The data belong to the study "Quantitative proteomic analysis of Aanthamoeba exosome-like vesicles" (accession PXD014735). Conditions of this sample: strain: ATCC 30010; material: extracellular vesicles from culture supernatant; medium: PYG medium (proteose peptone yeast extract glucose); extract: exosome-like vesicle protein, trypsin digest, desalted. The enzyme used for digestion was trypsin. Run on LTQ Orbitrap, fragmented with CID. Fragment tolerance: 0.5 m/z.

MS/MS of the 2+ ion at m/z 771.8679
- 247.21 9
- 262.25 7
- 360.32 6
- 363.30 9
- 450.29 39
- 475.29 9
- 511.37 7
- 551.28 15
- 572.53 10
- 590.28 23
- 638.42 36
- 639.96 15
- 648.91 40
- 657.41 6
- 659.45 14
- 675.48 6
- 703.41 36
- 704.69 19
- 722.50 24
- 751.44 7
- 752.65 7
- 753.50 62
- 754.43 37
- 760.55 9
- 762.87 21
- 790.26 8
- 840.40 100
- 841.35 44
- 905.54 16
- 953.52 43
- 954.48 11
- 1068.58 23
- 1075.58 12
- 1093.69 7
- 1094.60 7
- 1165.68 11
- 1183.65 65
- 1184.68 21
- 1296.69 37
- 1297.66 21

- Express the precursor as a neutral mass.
  Result 1541.721 Da; calc: (m/z − 1.00728) × 2.

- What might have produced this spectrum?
  VFLDDLSDSTSTSR (almost certain)

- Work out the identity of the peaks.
  247.21 b2, 262.25 y2, 360.32 b3, 363.30 y3, 450.29 y4, 475.29 b4, 551.28 y5, 590.28 b5, 638.42 y6, 639.96 y12-H2O^2, 648.91 y12^2, 675.48 a6, 703.41 b6, 722.50 y13^2, 753.50 y7, 754.43 y7 isotope, 762.87 parent-H2O^2, 840.40 y8, 841.35 y8 isotope, 905.54 b8, 953.52 y9, 954.48 y9 isotope, 1068.58 y10, 1075.58 b10-H2O, 1093.69 b10, 1183.65 y11, 1184.68 y11 isotope, 1296.69 y12, 1297.66 y12 isotope

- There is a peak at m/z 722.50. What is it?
  m/z 722.50 is due to y13^2, that is, the last 13 residues (FLDDLSDSTSTSR), charge 2+.

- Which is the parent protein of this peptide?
  Leucine-binding protein domain-containing protein (ACA1_279470, L8H749), residues 417 to 430.